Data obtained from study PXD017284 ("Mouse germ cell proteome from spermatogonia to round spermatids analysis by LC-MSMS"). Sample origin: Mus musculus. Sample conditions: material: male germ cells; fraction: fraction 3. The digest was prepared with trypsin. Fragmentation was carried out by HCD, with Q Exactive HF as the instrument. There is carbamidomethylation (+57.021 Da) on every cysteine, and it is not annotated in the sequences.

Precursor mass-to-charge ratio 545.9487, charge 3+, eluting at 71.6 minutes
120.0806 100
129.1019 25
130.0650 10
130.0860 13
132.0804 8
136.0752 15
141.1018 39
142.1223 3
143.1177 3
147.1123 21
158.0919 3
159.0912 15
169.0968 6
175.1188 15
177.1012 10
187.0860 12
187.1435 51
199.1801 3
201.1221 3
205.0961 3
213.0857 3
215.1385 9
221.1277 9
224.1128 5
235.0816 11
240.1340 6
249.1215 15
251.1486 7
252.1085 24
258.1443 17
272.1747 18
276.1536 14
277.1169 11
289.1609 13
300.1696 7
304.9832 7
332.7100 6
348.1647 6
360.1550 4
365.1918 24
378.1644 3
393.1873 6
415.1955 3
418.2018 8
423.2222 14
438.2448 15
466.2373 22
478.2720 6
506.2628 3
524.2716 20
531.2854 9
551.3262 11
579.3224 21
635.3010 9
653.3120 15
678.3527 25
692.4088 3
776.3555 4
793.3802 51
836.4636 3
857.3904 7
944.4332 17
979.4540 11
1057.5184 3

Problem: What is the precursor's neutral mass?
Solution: Result 1634.824 Da; calc: (m/z − 1.00728) × 3.

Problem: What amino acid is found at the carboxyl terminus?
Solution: Lysine, i.e. K.

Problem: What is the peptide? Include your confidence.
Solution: TLNHLISGFETFEK (secure, 99%)

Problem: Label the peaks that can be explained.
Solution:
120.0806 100 immonium F
129.1019 25 y1-H2O
130.0650 10 ?
130.0860 13 y1-NH3
132.0804 8 ?
136.0752 15 ?
141.1018 39 ?
142.1223 3 ?
143.1177 3 ?
147.1123 21 y1
158.0919 3 ?
159.0912 15 ?
169.0968 6 ?
175.1188 15 ?
177.1012 10 int. GF-CO
187.0860 12 ?
187.1435 51 a2
199.1801 3 ?
201.1221 3 int. IS
205.0961 3 int. GF
213.0857 3 ?
215.1385 9 b2
221.1277 9 int. TF-CO
224.1128 5 int. NH-CO
235.0816 11 ?
240.1340 6 ?
249.1215 15 int. TF
251.1486 7 int. HL
252.1085 24 int. NH
258.1443 17 y2-H2O
272.1747 18 ?
276.1536 14 y2
277.1169 11 int. FE
289.1609 13 ?
300.1696 7 ?
304.9832 7 ?
332.7100 6 ?
348.1647 6 ?
360.1550 4 int. FET-H2O
365.1918 24 int. LNH
378.1644 3 int. FET
393.1873 6 ?
415.1955 3 ?
418.2018 8 ?
423.2222 14 y3
438.2448 15 a4
466.2373 22 b4
478.2720 6 int. LNHL
506.2628 3 y4-H2O
524.2716 20 y4
531.2854 9 ?
551.3262 11 a5
579.3224 21 b5
635.3010 9 y5-H2O
653.3120 15 y5
678.3527 25 ?
692.4088 3 b6
776.3555 4 ?
793.3802 51 ?
836.4636 3 b8
857.3904 7 ?
944.4332 17 y8
979.4540 11 ?
1057.5184 3 y9
Probable second peptide in the scan: LWDFIENR/2 at m/z 546.77, with y1 175.1188, y2 289.1609, b2 300.1696, b3 415.1955, y3 418.2018, y4 531.2854, y5 678.3527, y6 793.3802, y7 979.4540